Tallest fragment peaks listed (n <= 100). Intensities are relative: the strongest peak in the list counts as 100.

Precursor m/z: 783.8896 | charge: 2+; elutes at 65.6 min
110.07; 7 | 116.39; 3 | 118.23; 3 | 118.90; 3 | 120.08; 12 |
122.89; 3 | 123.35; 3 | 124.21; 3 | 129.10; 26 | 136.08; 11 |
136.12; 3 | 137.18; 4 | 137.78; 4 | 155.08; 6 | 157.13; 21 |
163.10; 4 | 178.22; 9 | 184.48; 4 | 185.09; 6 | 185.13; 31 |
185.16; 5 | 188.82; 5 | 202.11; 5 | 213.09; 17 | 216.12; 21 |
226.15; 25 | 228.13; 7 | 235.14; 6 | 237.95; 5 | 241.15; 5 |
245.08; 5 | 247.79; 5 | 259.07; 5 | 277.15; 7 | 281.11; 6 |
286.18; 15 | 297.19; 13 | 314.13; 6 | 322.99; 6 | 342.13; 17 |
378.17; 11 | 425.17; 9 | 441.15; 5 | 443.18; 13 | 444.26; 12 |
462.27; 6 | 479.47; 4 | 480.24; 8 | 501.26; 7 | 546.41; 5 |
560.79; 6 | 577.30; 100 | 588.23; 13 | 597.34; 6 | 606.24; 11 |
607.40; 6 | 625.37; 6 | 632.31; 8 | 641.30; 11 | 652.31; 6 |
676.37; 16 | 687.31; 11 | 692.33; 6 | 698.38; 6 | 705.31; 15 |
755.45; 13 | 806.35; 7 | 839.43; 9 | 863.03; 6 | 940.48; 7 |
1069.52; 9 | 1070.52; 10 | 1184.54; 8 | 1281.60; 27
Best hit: ALTPDETYVPKAFD, probability 99%
Modified residues: none | Elemental formula: C72H107N15O24 | Share of listed intensity explained: 51% | Backbone bonds with an ion: 10 of 13 | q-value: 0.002 | Taxon: Bos taurus | Neutral mass: 1565.765 Da
Peaks accounted for:
- 281.11: y(2)+
- 480.24: y(4)+
- 577.30: y(5)+
- 676.37: y(6)+
- 839.43: y(7)+
- 940.48: y(8)+
- 1069.52: y(9)+
- 1184.54: y(10)+
- 1281.60: y(11)+
- 641.30: y(11)++
- 185.13: b(2)+
- 286.18: b(3)+
- 157.13: a(2)+
- 297.19: PKA internal
- 314.13: TPD internal
- 342.13: PDE internal
- 443.18: TPDE internal
- 444.26: PKAF internal
- 606.24: PDETY internal
- 705.31: PDETYV internal
- 120.08: imm. F
- 136.08: imm. Y
- 1070.52: y(9)+ isotope

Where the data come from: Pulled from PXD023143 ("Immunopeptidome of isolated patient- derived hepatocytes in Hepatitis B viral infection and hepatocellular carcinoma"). Sample source (organism): Homo sapiens. Sample details: extract: HLA-I bound peptides (immunoprecipitation). The samples were not digested with a protease. Setup: Orbitrap Fusion Lumos, HCD.